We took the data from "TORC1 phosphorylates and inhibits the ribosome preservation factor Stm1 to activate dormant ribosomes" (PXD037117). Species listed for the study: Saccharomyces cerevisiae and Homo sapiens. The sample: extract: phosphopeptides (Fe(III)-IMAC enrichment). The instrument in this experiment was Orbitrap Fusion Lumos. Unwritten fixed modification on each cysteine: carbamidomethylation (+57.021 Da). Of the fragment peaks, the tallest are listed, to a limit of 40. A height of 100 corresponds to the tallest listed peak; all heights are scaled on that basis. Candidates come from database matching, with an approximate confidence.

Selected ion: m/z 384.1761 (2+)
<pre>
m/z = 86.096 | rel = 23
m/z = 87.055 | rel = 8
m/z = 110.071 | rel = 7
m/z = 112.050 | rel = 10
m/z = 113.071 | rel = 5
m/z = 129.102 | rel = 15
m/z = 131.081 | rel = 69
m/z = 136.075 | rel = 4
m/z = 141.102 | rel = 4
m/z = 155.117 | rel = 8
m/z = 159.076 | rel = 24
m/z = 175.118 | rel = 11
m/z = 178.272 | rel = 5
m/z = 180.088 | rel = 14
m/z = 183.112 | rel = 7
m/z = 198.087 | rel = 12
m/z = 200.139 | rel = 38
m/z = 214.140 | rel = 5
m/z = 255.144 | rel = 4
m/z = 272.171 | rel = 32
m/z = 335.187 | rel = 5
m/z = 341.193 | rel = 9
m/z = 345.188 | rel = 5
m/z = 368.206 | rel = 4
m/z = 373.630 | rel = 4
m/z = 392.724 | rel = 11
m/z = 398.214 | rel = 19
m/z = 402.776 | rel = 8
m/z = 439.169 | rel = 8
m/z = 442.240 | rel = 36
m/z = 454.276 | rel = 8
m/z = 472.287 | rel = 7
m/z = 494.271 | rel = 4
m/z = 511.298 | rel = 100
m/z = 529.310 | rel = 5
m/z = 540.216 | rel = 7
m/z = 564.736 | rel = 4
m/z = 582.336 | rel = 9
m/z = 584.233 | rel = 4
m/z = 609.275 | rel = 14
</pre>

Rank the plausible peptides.
SAGLS[Phospho]PR - 99%

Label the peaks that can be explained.
y(1) = 175.118, y(2) = 272.171, y(3) = 439.169, y(5) = 609.275, b(2) = 159.076, y(2)-NH3 = 255.144, y(3)-H3PO4 = 341.193, y(4)-H3PO4 = 454.276, y(5)-H3PO4 = 511.298, y(6)-H3PO4 = 582.336, b(3)-H2O = 198.087, a(2) = 131.081, precursor-H3PO4(2+) = 335.187, L/I immonium = 86.096

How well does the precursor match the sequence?
The mass error is +0.2 ppm, as the calculated m/z is 384.1760.

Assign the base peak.
Identity of m/z 511.298: y(5)-H3PO4 - the last 5 residues (GLSPR), charge 1+ after loss of phosphoric acid.

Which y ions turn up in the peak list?
y1, y2, y3 and y5.

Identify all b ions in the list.
b2.